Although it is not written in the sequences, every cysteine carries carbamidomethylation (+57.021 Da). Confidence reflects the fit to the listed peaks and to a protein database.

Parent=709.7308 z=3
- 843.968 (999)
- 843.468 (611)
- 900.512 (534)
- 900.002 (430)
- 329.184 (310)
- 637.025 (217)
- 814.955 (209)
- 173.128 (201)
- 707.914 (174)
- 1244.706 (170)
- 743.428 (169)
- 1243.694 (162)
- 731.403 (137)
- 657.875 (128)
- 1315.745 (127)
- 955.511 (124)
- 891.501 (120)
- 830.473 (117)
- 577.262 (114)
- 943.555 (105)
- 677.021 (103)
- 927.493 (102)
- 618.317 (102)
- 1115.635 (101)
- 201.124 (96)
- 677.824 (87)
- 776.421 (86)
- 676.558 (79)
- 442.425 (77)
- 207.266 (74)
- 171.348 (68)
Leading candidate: SLQIGGSAVAGATAIVLDEARK
Match probability: 99%
Could also be: none
Share of listed intensity explained: 76%
Backbone bonds with an ion: 11 of 21
Peak identities: y18++ isotope at 843.968, y18++ at 843.468, y19++ isotope at 900.512, y19++ at 900.002, b3+ at 329.184, y17++ at 814.955, a2+ at 173.128, y12+ isotope at 1244.706, y12+ at 1243.694, y6+ at 731.403, y13++ at 657.875, y20-NH3++ at 955.511, y19-NH3++ at 891.501, y7+ at 830.473, y8+ at 943.555, y5+ at 618.317, y10+ at 1115.635, b2+ at 201.124

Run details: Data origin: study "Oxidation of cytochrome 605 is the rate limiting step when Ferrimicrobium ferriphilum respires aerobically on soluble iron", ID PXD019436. Species of origin: Ferrimicrobium acidiphilum DSM 19497. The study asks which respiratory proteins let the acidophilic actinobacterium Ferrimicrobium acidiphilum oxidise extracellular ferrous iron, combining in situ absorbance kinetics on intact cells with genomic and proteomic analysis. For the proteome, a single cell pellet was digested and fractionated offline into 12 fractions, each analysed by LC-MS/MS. Sample conditions: strain: DSM 19497; material: cells. The proteins were cleaved with trypsin. Data were collected with HCD fragmentation on Orbitrap Fusion.